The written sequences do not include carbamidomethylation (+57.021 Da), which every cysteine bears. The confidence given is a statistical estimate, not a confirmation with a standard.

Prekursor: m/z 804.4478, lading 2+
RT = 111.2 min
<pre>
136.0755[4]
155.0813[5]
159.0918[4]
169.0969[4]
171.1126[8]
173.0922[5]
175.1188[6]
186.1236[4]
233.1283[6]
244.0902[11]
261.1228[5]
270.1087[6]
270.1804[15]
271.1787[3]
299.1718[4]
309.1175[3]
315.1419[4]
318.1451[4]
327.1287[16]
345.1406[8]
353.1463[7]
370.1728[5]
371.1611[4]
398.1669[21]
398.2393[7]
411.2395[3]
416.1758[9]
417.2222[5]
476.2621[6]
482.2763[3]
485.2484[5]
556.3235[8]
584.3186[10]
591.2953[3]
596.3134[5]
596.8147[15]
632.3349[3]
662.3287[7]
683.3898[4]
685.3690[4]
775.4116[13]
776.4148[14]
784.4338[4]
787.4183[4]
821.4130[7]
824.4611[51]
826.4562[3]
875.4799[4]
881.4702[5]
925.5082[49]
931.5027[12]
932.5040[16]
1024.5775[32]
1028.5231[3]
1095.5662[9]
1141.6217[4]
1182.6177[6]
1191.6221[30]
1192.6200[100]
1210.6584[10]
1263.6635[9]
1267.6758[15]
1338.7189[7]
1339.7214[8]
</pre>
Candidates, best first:
  GLVAGWVTPPEVAVGR	0.99
Modifications: none
Error: -1.3 ppm
Intensity explained: 36%
Backbone bonds with an ion: 8 of 15
From protein: Lipid-A-disaccharide synthase (lpxB, Q1MH42)
Measured neutral mass: 1606.881 Da
Residues the ladder does not order: G1-L2, P9-G15
Explained peaks:
175.12 → y1
824.46 → y8
925.51 → y9
1024.58 → y10
1210.66 → y11
1267.68 → y12
1338.72 → y13
171.11 → b2
270.18 → b3
398.24 → b5
584.32 → b6
683.39 → b7
784.43 → b8
556.32 → a6
315.14 → int AGW
159.09 → immonium W
1339.72 → y13 isotope
Probable second peptide in the scan: GDATAPYGVIADVMAR, charge 2, m/z 803.90; its peaks: b3 244.09, b4 345.14, b5 416.18, y4 476.26, y5 591.30, y6 662.33, y7 775.41, y9 931.50, y11 1191.62

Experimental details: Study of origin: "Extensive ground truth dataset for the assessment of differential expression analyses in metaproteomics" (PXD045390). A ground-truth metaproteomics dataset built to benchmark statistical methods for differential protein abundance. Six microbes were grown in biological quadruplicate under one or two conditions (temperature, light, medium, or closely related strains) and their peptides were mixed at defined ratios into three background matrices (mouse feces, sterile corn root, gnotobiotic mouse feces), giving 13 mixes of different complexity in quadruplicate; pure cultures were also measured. Protease: trypsin. Acquired on Orbitrap Exploris 480 with HCD.